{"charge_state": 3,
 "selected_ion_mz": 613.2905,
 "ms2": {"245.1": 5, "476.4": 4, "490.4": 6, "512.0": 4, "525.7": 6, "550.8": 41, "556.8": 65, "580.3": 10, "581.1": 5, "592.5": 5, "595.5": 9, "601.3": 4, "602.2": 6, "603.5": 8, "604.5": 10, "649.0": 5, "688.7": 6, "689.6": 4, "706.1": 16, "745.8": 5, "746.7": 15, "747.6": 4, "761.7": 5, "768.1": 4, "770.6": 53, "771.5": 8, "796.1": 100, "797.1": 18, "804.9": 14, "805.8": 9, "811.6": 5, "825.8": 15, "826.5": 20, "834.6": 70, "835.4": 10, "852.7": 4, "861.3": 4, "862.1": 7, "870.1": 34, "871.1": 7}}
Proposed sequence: VAQENMDVFKDAWER
Posterior probability: 99%
PTMs: none
Calculated monoisotopic mass: 1836.8465 Da
Error: +1.7 ppm
Explained intensity: 45%
Observed mass: 1836.850 Da
Peak labels: 490.4 is y3 +WER; 476.4 is y7++; 649.0 is y10++ +MDV; 706.1 is y11++ +N; 770.6 is y12++ +E; 834.6 is y13++ +Q; 556.8 is y13+++; 870.1 is y14++ +A; 580.3 is y14+++; 768.1 is b13++; 825.8 is y13-H2O++ or y13-NH3++

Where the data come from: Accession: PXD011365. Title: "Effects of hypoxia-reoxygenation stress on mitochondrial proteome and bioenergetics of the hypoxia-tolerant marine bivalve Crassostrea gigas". The origin of the sample is Magallana gigas. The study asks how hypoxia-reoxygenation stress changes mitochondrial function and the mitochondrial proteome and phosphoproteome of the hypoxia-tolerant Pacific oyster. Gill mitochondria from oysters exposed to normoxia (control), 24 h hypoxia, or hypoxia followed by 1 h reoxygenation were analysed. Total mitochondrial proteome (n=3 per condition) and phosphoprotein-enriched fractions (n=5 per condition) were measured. The sample: material: gill mitochondria; extract: phosphoprotein-enriched mitochondrial proteins. enzyme=trypsin. Fragment m/z values are accurate only to about 0.5.